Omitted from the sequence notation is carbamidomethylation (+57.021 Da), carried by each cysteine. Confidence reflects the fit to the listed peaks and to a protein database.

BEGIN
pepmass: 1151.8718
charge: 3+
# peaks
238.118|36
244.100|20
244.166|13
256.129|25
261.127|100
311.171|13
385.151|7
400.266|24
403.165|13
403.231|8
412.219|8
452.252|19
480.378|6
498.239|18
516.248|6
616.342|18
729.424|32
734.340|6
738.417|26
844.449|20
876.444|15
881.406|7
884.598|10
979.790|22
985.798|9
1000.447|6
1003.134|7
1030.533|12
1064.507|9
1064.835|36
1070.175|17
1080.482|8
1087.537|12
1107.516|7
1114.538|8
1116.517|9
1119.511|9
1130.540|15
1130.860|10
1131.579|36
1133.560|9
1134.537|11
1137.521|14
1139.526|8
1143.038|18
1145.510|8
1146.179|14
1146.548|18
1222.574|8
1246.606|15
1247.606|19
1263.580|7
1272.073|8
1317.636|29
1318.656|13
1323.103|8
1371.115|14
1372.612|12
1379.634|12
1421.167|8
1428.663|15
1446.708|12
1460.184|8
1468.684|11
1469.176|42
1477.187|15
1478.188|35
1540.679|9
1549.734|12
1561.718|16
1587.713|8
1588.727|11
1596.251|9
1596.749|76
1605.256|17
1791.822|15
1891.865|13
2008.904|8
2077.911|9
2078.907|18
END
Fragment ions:
y2: 244.166
y3: 400.266
y5: 616.342
y6: 729.424
y7: 844.449
y8: 1030.533
y9: 1131.579
y10: 1246.606
y11: 1317.636
y18: 2078.907
y22^2: 1272.073
y24^2: 1379.634
y29^2: 1605.256
b14: 1446.708
b17: 1791.822
y9-NH3: 1114.538
y12-H2O: 1428.663
y19-H2O^2: 1080.482
y22-NH3^2: 1263.580
y24-NH3^2: 1371.115
y26-H2O^2: 1468.684
y26-NH3^2: 1469.176
y29-H2O^2: 1596.251
precursor-NH3^3: 1146.179
internal-PSA-H2O: 238.118
internal-PSA: 256.129
internal-PVN: 311.171
internal-PVNT: 412.219
internal-PSAPV: 452.252
internal-TWDL: 516.248
y10 M+1: 1247.606
Putative peptide: LMPSAPVNTTTYVADTESEQ(deam)ADTWDLSERPK (prob. 60%); else LMPSAPVN(deam)TTTYVADTESEQADTWDLSERPK (prob. 15%)
Localization is not certain.
Measured neutral mass: 3452.594 Da

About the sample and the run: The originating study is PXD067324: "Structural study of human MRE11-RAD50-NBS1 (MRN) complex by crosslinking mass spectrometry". Taxon: Homo sapiens. Experimental condition: material: purified recombinant MRN complex with ATM and DNA; strain: Expi293F (expression host); treatment: BS3 crosslinking with 80 bp dsDNA, ATP and ATM; extract: in-gel trypsin digest. Digest: trypsin. MS/MS acquired on Orbitrap Exploris 480. Peaks come from MaxQuant's processed lists, in which most multiply charged fragments are given as 1+.